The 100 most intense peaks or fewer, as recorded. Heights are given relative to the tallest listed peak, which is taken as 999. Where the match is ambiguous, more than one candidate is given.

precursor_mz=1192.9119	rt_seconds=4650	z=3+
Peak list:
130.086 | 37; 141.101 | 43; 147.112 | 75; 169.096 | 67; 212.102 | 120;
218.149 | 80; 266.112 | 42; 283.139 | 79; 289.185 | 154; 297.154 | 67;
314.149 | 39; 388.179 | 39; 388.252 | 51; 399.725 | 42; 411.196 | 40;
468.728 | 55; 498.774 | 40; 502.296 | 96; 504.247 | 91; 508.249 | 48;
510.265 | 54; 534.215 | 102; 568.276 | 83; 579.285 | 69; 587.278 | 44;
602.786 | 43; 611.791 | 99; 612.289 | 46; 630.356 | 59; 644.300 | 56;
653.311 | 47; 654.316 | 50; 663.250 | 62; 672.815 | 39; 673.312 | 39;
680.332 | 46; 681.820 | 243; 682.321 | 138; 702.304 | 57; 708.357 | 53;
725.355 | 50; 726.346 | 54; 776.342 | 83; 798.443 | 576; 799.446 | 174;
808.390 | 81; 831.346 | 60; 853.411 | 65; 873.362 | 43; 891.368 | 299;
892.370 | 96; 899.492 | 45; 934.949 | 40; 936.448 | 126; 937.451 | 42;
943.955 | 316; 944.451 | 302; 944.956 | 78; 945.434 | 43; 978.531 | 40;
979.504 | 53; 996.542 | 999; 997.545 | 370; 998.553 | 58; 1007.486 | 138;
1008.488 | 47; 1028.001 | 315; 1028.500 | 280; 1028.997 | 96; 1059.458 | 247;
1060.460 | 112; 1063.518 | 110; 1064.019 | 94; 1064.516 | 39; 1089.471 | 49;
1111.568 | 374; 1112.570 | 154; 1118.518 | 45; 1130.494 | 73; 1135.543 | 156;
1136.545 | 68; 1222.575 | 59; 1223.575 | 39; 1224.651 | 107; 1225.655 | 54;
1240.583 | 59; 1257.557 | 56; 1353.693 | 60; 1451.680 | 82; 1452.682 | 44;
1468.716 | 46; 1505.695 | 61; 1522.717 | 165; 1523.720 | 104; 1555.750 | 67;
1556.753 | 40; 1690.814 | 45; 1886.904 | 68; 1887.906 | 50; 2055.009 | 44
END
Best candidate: NPAPQATQQAQSTGAAPAPSFSDELDPTPAQNVAAK, very strong, 99%
Modifications: none | Error: +0.3 ppm | Explained intensity: 75% | Bonds covered: 27 of 35 | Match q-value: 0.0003 | Source protein: Membrane protein insertase YidC (yidC, Q9KVY4) | Position in protein: 28-63 | Species: Vibrio cholerae | Measured neutral mass: 3575.714 Da | Stretches of unproven order: N1-P2, P4-Q5, T13-A15, P17-A18, P19-F21, P29-A30
Matched peaks: y(1)-NH3 at 130.086; PA-CO internal at 141.101; y(1) at 147.112; PA internal at 169.096; b(2) at 212.102; y(2) at 218.149; b(3)-NH3 at 266.112; b(3) at 283.139; y(3) at 289.185; APQ internal at 297.154; AQST internal at 388.179; y(4) at 388.252; y(8)²⁺ at 399.725; PAQN internal at 411.196; y(10)²⁺ at 498.774; y(5) at 502.296; b(5) at 508.249; PAQNV internal at 510.265; PSFSD internal at 534.215; b(6) at 579.285; PAPSFS internal at 587.278; y(6) at 630.356; PQATQQ internal at 654.316; b(7) at 680.332; y(14)-NH3²⁺ at 726.346; y(8) at 798.443; y(8)+i at 799.446; b(8) at 808.390; y(9) at 899.492; y(18)-H2O²⁺ at 934.949; b(9) at 936.448; b(9)+i at 937.451; y(18)²⁺ at 943.955; y(18)²⁺+i at 944.451; y(18)²⁺+2i at 944.956; y(10)-H2O at 978.531; y(10) at 996.542; y(10)+i at 997.545; y(10)+2i at 998.553; b(10) at 1007.486; b(10)+i at 1008.488; y(20)²⁺ at 1028.001; y(20)²⁺+i at 1028.500; y(20)²⁺+2i at 1028.997; y(21)²⁺ at 1063.518; y(21)²⁺+i at 1064.019; y(21)²⁺+2i at 1064.516; y(11) at 1111.568; y(11)+i at 1112.570; b(11)-NH3 at 1118.518; b(11) at 1135.543; b(11)+i at 1136.545; b(12) at 1222.575; b(12)+i at 1223.575; y(12) at 1224.651; y(12)+i at 1225.655; y(13) at 1353.693; b(15) at 1451.680; b(15)+i at 1452.682; y(14) at 1468.716; b(16)-NH3 at 1505.695; b(16) at 1522.717; b(16)+i at 1523.720; y(15) at 1555.750; y(15)+i at 1556.753; b(18) at 1690.814; y(18) at 1886.904; y(18)+i at 1887.906; y(20) at 2055.009

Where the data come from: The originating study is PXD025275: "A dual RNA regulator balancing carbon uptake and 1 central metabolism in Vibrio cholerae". The sample was obtained from Vibrio cholerae O1 biovar El Tor str. N16961. Co-immunoprecipitation proteomics to identify proteins binding the small protein VcdP in Vibrio cholerae. Wild-type cells carrying an empty vector control or a SPA-tagged VcdP over-expression plasmid were pulled down with anti-FLAG antibody, in three replicates each. Recorded for this sample: material: cell lysate immunoprecipitate; genotype: wild type with empty vector control; treatment: anti-FLAG pull-down; medium: LB; time: mid-log phase. Cleavage enzyme: trypsin. Mass spectrometer: Q Exactive Plus. Fragmentation method: HCD.